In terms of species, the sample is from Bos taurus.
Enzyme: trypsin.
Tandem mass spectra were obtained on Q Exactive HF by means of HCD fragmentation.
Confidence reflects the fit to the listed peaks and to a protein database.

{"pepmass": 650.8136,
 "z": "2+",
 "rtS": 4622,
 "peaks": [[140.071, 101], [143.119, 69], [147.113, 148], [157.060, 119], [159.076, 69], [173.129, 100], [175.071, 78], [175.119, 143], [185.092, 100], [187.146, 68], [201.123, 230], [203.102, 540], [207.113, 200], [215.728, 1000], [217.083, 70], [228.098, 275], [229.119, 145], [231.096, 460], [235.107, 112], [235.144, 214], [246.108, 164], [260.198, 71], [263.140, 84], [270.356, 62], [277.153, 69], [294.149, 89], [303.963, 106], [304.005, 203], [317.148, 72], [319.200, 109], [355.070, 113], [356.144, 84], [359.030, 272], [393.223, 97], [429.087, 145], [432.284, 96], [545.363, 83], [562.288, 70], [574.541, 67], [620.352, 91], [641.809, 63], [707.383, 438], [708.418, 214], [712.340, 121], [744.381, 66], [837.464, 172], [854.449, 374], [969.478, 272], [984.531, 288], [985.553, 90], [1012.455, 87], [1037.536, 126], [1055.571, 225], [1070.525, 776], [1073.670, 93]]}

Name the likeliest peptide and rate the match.
  TETDFSNLFAR, 0.99

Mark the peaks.
y1 = 175.119, a2 = 203.102, b2 = 231.096, y3 = 393.223, y5 = 620.352, precursor-H2O^2 = 641.809, y6 = 707.383, y7 = 854.449, y8 = 969.478, y9 = 1070.525

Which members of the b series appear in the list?
b2.